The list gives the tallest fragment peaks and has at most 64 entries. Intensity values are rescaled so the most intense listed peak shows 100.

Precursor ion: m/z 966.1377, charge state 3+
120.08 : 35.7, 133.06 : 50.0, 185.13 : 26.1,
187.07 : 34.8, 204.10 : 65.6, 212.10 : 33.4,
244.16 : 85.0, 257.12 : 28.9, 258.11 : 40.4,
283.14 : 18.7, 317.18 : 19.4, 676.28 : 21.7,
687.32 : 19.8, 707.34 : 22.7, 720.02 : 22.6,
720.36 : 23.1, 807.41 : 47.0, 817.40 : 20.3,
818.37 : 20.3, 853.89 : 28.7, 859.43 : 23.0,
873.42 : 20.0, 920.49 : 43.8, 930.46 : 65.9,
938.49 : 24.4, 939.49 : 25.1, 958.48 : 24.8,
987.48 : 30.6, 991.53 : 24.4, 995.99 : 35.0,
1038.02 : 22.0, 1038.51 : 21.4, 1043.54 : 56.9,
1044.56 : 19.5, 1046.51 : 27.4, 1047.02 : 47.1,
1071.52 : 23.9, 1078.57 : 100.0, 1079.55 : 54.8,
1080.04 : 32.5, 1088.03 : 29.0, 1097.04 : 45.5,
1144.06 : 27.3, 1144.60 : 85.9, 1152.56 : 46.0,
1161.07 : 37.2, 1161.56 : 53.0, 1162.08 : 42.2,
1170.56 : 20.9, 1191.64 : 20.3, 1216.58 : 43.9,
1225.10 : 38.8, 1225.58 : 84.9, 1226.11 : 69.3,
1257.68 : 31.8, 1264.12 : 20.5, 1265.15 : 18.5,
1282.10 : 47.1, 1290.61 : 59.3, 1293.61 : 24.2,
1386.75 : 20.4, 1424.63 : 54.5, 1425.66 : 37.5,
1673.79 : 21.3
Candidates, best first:
1) QLHEQAMQFGQLLTHLDTTQQMIAN 90%
Mods: none | Calculated monoisotopic mass: 2895.4007 Da | Intensity explained: 32% | Bonds covered: 9 of 24 | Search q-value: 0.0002 | Neutral mass: 2895.391 Da | Termini: one end was not made by the enzyme
Peak identities: 120.08 F immonium; 133.06 y1; 187.07 y2-NH3; 204.10 y2; 317.18 y3; 687.32 y6-NH3; 707.34 b6; 873.42 b15-NH3++; 987.48 b17-NH3++; 995.99 b17++; 1046.51 b18++; 1047.02 b18++ iso1; 1088.03 b19-H2O++; 1097.04 b19++; 1152.56 b20-NH3++; 1161.07 b20++; 1216.58 b21-NH3++; 1225.10 b21++; 1282.10 b22-NH3++; 1290.61 b22++

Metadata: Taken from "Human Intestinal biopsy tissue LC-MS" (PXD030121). Organism: Homo sapiens. Sample details: material: colon biopsy tissue; clinical group: severe ulcerative colitis; treatment: none (no infliximab history). The protease here was trypsin. Data were collected with HCD fragmentation on Orbitrap Exploris 480.